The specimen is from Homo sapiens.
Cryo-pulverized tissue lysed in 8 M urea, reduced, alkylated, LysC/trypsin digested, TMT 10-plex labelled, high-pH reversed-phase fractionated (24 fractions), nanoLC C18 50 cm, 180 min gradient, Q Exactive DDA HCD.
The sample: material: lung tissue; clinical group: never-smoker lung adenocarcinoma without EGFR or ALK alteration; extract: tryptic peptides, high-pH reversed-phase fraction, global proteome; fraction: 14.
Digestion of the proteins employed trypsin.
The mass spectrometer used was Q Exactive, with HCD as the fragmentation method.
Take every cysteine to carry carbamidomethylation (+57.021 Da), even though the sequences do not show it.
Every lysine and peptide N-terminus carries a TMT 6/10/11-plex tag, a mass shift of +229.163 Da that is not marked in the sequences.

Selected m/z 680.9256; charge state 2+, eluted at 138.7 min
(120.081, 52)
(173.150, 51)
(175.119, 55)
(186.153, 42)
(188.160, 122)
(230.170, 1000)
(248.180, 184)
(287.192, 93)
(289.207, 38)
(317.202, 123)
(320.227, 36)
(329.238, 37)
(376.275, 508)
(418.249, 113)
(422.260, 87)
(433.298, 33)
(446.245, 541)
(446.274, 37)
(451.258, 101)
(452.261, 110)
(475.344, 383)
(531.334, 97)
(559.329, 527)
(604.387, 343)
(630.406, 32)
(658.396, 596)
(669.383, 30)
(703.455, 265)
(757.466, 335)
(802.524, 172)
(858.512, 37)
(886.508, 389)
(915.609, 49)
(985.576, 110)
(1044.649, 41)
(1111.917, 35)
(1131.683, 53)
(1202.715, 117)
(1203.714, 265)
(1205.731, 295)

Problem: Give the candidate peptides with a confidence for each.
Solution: SELVVEVK
Match confidence: firm
Could also be: nothing close

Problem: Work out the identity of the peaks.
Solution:
230.170,intact tag
289.207,a1
317.202,b1
376.275,y1
418.249,a2
446.245,b2
475.344,y2
531.334,a3
559.329,b3
604.387,y3
630.406,a4
658.396,b4
703.455,y4
757.466,b5
802.524,y5
858.512,a6
886.508,b6
915.609,y6
985.576,b7
1044.649,y7

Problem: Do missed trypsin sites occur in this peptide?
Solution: The peptide contains none.